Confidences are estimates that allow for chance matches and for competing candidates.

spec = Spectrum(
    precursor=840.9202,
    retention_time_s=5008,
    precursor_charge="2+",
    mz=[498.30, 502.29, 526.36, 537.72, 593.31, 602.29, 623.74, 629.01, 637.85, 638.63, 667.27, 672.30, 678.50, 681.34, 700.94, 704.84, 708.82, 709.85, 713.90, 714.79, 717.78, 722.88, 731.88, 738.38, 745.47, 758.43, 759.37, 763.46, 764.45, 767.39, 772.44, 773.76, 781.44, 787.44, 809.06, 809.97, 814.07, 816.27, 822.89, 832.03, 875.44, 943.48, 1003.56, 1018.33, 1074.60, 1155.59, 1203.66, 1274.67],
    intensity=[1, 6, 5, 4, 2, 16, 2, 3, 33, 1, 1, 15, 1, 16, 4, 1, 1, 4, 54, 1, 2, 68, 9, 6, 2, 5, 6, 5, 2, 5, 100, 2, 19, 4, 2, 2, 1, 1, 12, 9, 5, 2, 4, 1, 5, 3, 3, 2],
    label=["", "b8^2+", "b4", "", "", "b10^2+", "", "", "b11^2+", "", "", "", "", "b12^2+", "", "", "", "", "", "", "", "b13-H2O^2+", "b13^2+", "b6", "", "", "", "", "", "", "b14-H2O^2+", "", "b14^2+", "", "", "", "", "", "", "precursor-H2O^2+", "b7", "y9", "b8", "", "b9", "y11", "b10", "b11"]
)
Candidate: (tmt)-AGPAPDHQAEASTVT (confidence 99%)
Calculated mass: 1679.8318 Da; Order not shown by the fragments: A1-A4, P5-D6

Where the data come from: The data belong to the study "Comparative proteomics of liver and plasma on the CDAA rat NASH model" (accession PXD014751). Sample species: Rattus norvegicus. Experimental condition: strain: Han Wistar (RjHan:WI); time: 12 weeks on diet; diet: CDAA and CSAA animals mixed in one TMT plex. The peptides result from digestion with trypsin. Fragmentation: CID; instrument: Orbitrap Fusion Lumos. The fragment scans are low resolution (about ±0.5 m/z).